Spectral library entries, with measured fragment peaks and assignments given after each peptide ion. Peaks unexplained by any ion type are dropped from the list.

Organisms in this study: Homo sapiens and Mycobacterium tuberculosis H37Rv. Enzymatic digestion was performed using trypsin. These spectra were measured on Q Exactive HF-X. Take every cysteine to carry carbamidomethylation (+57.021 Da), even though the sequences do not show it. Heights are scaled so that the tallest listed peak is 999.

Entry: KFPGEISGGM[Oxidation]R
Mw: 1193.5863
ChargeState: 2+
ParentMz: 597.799
         m/e           RA   assignment
     120.081          209   F immonium
     155.081          106       int PG
     175.119          186          y1+
     258.160          114      b2-H2O+
     276.171          208          b2+
     284.124          233      int PGE
     397.207          119     int PGEI
     428.219          236     b9-H2O++
     460.218          726         y9++
     501.755          121  y10-CH4SO++
     523.230          208          y5+
     533.751          162        y10++
     565.801          173    p-CH4SO++
     636.315          110          y6+
     758.379          114    y8-CH4SO+
     765.354          103          y7+
     822.377          225          y8+
     855.433          977      b9-H2O+
     919.432          999          y9+
    1002.499          136   y10-CH4SO+
Estimated confidence: 0.99

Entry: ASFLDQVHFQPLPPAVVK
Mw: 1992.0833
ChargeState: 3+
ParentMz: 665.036
         m/e           RA   assignment
     110.072           66   H immonium
     120.081          999   F immonium
     129.102           61      y1-H2O+
     130.086           44      y1-NH3+
     131.082          147          a2+
     147.113           96          y1+
     159.076          138          b2+
     207.113          148    int SF-CO
     233.165          146    int FL-CO
     235.108           58       int SF
     246.181          112          y2+
     261.160           42       int FL
     266.150          114      int PPA
     288.134          274      b3-H2O+
     306.145           83          b3+
     345.250           41          y3+
     365.218          129     int PPAV
     464.287           75    int PPAVV
     480.219           62     int DQVH
     513.340           65          y5+
     610.392          579          y6+
     616.861          119        y11++
     787.939          229        y14++
     820.529          291          y8+
     844.480          172        y15++
     918.013           52        y16++
     931.562           85      y9-NH3+
     948.586           42          y9+
    1095.655          115         y10+
    1232.718           70         y11+
Estimated confidence: 0.99

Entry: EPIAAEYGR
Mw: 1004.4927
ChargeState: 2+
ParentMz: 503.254
         m/e           RA   assignment
     112.087           56 R-NH3 immonium
     115.087           75    int AA-CO
     136.075          102   Y immonium
     143.081           57       int AA
     157.133           82    int IA-CO
     158.092           88      y1-NH3+
     175.119          483          y1+
     185.128           96       int IA
     199.108           84          a2+
     209.092          421      b2-H2O+
     232.140           99          y2+
     322.176          147      b3-H2O+
     393.212          202      b4-H2O+
     395.203          336          y3+
     524.246          432          y4+
     595.282          827          y5+
     666.320          999          y6+
     779.403          339          y7+
Estimated confidence: 0.99

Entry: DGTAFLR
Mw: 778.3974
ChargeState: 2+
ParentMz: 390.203
         m/e           RA   assignment
     120.081          125   F immonium
     145.061          165          a2+
     173.056          245          b2+
     175.119          416          y1+
     246.109           59          a3+
     256.093          184      b3-H2O+
     271.176          101      y2-NH3+
     274.103           94          b3+
     288.203          306          y2+
     295.177           67     y5-H2O++
     323.687          336     y6-H2O++
     381.202           61      p-H2O++
     435.271          999          y3+
     506.309          991          y4+
     607.357          210          y5+
Estimated confidence: 0.90

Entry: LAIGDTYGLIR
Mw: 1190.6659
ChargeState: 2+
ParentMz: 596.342
         m/e           RA   assignment
     136.076           89   Y immonium
     157.133          306          a2+
     175.119          126          y1+
     185.128          363          b2+
     286.138           69      int IGD
     458.307          100          y4+
     621.372          135          y5+
     722.417          345          y6+
     837.446          165          y7+
     894.467          999          y8+
    1007.549          377          y9+
    1078.586          123         y10+
Estimated confidence: 0.99